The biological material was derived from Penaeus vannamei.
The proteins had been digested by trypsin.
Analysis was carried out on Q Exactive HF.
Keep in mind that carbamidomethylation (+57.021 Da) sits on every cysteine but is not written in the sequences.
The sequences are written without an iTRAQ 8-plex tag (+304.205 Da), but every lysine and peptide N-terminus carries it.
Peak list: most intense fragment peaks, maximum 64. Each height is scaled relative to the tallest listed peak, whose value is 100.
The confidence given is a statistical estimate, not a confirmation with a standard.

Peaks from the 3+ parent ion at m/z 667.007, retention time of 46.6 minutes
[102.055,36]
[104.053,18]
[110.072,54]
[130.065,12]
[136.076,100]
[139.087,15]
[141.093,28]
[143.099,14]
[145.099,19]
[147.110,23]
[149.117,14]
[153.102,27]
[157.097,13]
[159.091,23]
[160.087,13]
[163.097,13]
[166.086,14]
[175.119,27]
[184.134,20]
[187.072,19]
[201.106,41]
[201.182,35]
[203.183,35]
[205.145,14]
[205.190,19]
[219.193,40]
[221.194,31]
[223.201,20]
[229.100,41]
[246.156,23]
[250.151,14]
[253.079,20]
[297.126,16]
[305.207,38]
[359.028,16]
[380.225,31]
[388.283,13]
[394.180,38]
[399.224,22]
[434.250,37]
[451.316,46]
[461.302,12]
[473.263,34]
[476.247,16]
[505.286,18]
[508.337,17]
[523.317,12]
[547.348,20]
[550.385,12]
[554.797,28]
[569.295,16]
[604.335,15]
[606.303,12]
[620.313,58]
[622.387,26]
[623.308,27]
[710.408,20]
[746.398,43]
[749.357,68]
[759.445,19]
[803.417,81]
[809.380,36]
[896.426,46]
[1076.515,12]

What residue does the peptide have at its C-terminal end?
Phenylalanine, written F.

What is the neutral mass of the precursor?
With 1.00728 as the proton mass, (m/z − 1.00728) × 3 = 1997.999 Da.

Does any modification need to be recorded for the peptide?
No, there is none to report.

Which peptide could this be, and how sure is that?
EADEFYKNPMF (prob. 99%)

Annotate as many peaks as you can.
ion	m/z
y1 +F	166.09
y2 +M	297.13
y3 +P	394.18
b1 +E	434.25
b2 +A	505.29
b3 +D	620.31
b4 +E	749.36
b5 +F	896.43
b7(2+) +YK	746.40
b8(2+) +N	803.42
YKN internal	710.41
immonium E	102.06
immonium M	104.05
immonium Y	136.08

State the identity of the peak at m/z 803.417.
The m/z 803.417 peak is b8(2+), meaning the first 8 residues (EADEFYKN), charge 2+.